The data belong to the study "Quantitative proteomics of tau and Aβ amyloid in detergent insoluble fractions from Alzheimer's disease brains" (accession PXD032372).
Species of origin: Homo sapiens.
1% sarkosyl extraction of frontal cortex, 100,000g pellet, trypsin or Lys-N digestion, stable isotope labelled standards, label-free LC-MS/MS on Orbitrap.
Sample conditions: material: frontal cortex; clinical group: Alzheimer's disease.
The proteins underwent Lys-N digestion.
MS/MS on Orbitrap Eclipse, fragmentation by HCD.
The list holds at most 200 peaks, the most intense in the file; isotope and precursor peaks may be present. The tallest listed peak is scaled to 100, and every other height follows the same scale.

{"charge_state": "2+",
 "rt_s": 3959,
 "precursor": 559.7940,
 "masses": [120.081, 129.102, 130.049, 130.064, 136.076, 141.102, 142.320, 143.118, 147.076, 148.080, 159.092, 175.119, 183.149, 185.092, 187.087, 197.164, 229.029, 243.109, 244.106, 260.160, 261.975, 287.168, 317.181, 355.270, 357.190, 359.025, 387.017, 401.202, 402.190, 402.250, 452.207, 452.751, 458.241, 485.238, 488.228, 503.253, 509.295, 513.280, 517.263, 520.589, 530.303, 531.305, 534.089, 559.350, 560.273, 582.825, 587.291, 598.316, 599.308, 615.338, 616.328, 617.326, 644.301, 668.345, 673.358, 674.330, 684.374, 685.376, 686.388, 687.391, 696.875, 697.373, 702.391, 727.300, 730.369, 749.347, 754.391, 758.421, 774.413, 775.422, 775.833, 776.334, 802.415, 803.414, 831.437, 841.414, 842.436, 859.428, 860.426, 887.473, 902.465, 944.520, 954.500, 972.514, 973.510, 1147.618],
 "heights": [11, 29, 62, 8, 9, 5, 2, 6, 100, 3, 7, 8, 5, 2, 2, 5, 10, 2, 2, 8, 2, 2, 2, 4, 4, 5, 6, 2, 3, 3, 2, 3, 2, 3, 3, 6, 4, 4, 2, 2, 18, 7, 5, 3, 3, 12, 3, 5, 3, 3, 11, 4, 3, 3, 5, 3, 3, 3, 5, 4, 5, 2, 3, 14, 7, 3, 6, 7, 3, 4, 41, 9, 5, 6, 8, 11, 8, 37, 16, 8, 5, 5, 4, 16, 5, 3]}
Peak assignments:
y1: 147.076
y2: 260.160
y3: 317.181
b3: 287.168
b6: 616.328
b7: 802.415
b8: 859.428
b9: 972.514
y1-NH3: 130.049
b5-H2O: 485.238
b6-H2O: 598.316
b6-NH3: 599.308
b8-H2O: 841.414
b9-H2O: 954.500
a7: 774.413
a8: 831.437
a9: 944.520
int(WG): 244.106
int(LWG): 357.190
int(ADTL): 401.202
int(TLWG): 458.241
imm W: 159.092
y1 M+1: 148.080
b6 M+1: 617.326
b8 M+1: 860.426
b9 M+1: 973.510
Proposed peptide: KSADTLWGIQ
Confidence in the match: 99%
Mods: none
Error: -3.0 ppm
Matched intensity: 47%
Backbone bonds with an ion: 5 of 9
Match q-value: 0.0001
Taxon: Homo sapiens
Observed mass: 1117.573 Da
Stretches of unproven order: K1-A3, D4-L6